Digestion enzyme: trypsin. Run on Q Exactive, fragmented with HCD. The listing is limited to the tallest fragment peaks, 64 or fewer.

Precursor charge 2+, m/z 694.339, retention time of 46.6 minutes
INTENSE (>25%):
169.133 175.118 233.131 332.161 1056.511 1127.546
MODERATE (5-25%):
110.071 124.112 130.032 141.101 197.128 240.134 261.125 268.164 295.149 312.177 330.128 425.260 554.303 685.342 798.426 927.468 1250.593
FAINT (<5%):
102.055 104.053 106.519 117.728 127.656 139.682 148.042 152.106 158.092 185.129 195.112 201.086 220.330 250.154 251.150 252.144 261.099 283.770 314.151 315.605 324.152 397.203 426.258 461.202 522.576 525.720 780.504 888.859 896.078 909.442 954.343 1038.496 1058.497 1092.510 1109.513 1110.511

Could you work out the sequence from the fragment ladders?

The 2+ precursor at m/z 694.339 corresponds to a neutral mass of 1386.663 Da.

y-ion series, C-terminus onward, starting at 19.018 (water plus a proton):
y1 175.118: +156.100 = R
y2 312.177: +137.059 = H
y3 425.260: +113.083 = L/I
y4 554.303: +129.043 = E
y5 685.342: +131.039 = M
y6 798.426: +113.084 = L/I
y7 927.468: +129.042 = E
y8 1056.511: +129.043 = E
y9 1127.546: +71.035 = A
Gap between the last y ion and the whole peptide (MH+): 260.12 = a mass that would fit L/I + M(+15.99), or P + Y

b series, N-terminal end first, starting from the mass of a proton (1.007):
b2 261.125: +260.118 = a mass that would fit L/I + M(+15.99), or P + Y
b3 332.161: +71.036 = A
b4 461.202: +129.041 = E

These steps get as far as [260.118 Da]AEELMELHR, leaving the gaps open. Mass does not tell L from I, so L stands for either.

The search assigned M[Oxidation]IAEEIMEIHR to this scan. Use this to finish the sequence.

260.118 = M[Oxidation]I (calculated 260.119)
Whole peptide: calculated 1386.664 Da, measured 1386.663.

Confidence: 99%
Matched peaks: y1 = 175.118; y2 = 312.177; y3 = 425.260; y4 = 554.303; y5 = 685.342; y6 = 798.426; y7 = 927.468; y8 = 1056.511; y9 = 1127.546; b2 = 261.125; b3 = 332.161; b4 = 461.202; y1-NH3 = 158.092; y2-NH3 = 295.149; y8-H2O = 1038.496; y9-NH3 = 1110.511; b2-CH4SO = 197.128; b3-CH4SO = 268.164; b3-H2O = 314.151; b4-CH4SO = 397.203; a2 = 233.131; int. IA = 185.129; int. AE = 201.086; int. IH = 251.150; int. AEE = 330.128; imm. E = 102.055; imm. M = 104.053; imm. H = 110.071